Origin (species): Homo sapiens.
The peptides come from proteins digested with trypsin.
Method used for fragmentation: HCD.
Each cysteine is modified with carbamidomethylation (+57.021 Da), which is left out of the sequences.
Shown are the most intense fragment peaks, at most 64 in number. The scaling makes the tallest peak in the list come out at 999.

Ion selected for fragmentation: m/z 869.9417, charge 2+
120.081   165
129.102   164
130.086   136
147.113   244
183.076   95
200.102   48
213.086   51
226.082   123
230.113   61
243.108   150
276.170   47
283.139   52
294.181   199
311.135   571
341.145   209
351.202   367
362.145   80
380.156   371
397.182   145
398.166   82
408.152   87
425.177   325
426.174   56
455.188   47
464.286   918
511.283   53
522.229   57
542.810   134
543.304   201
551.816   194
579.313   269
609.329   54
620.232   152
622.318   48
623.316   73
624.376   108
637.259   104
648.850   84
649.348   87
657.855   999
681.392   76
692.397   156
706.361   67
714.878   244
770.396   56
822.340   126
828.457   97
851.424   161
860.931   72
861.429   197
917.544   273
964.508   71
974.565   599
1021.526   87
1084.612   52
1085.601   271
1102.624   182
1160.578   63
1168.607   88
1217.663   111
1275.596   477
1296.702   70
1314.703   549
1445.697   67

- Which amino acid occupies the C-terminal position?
  That is lysine (K).

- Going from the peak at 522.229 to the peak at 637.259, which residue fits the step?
  gap=115.030; residue=aspartate (D); residue mass=115.027

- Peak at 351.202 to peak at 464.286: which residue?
  The interval measures 113.084 and matches leucine or isoleucine (L/I), residue mass 113.084.

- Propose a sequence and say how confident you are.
  (pyro)-QAQNPDQGPKLDLGFK (prob. 99%)

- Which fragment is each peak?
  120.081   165 F immonium
129.102   164 y1-H2O
130.086   136 y1-NH3
147.113   244 y1
183.076   95 b2
200.102   48 internal AQ
213.086   51 internal PD
226.082   123 ?
230.113   61 ?
243.108   150 internal QN
276.170   47 y2-H2O
283.139   52 a3
294.181   199 y2
311.135   571 b3
341.145   209 internal PDQ
351.202   367 y3
362.145   80 ?
380.156   371 ?
397.182   145 a4
398.166   82 internal PDQG
408.152   87 b4-NH3
425.177   325 b4
426.174   56 ?
455.188   47 internal QNPD
464.286   918 y4
511.283   53 ?
522.229   57 b5
542.810   134 y10-H2O^2+
543.304   201 y10-NH3^2+
551.816   194 y10^2+
579.313   269 y5
609.329   54 y11^2+
620.232   152 b6-NH3
622.318   48 ?
623.316   73 internal PDQGPK
624.376   108 ?
637.259   104 b6
648.850   84 y12-H2O^2+
649.348   87 y12-NH3^2+
657.855   999 y12^2+
681.392   76 ?
692.397   156 y6
706.361   67 y13-NH3^2+
714.878   244 y13^2+
770.396   56 y14-NH3^2+
822.340   126 b8
828.457   97 ?
851.424   161 ?
860.931   72 prec-H2O^2+
861.429   197 prec-NH3^2+
917.544   273 y8
964.508   71 ?
974.565   599 y9
1021.526   87 ?
1084.612   52 y10-H2O
1085.601   271 y10-NH3
1102.624   182 y10
1160.578   63 b11
1168.607   88 ?
1217.663   111 ?
1275.596   477 b12
1296.702   70 y12-H2O
1314.703   549 y12
1445.697   67 b14